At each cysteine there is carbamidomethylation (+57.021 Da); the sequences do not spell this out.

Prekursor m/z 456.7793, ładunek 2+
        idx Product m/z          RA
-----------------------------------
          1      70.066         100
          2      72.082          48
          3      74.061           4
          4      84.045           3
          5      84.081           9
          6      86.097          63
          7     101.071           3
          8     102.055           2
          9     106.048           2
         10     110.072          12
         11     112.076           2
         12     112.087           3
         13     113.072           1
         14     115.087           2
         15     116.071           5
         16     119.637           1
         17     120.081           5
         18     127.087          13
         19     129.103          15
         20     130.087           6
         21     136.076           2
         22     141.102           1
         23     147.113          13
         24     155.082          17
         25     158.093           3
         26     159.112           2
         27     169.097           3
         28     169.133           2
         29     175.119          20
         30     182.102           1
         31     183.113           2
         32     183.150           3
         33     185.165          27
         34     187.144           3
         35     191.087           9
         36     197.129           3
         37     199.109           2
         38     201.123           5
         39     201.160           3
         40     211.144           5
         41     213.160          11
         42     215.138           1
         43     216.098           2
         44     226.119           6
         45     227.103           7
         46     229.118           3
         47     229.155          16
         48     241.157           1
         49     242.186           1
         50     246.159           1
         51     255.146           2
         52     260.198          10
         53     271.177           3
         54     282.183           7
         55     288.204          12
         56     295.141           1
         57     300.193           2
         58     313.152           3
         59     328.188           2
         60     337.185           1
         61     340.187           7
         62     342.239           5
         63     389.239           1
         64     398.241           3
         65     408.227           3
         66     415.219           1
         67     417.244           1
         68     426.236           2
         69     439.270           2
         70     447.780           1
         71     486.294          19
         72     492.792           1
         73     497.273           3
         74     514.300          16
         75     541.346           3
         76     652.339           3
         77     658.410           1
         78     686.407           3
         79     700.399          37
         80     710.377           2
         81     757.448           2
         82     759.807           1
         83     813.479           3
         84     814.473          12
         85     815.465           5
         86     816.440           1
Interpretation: VLSVPELR [0.99]
Modified residues: none
Monoisotopic mass: 911.5440 Da
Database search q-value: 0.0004
Source protein: LL-diaminopimelate aminotransferase (dapL1, A0ABY3YSN7)
Location: 160-167
Organism: Streptomyces rimosus
Neutral mass: 911.544 Da
Ions assigned:
imm. P: 70.066
imm. V: 72.082
imm. E-H2O: 84.045
imm. L/I: 86.097
imm. E: 102.055
imm. R-NH3: 112.087
y1-NH3: 158.093
internal VP-CO: 169.133
y1: 175.119
internal LS-H2O: 183.113
a2: 185.165
internal VP: 197.129
internal PE-CO: 199.109
internal LS: 201.123
b2: 213.160
internal PE: 227.103
y2-NH3: 271.177
b3-H2O: 282.183
y2: 288.204
b3: 300.193
internal PEL: 340.187
y7-H2O^2: 398.241
y3: 417.244
precursor-H2O^2: 447.780
y4-NH3: 497.273
y4: 514.300
y6: 700.399
y7: 813.479

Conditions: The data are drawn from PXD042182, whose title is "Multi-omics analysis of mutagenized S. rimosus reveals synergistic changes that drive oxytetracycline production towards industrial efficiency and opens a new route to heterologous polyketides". The sample comes from Streptomyces rimosus subsp. rimosus. Proteins were cut into peptides with trypsin. The mass spectrometer used for acquisition was Q Exactive HF. Peaks come from MaxQuant's processed lists, in which most multiply charged fragments are given as 1+.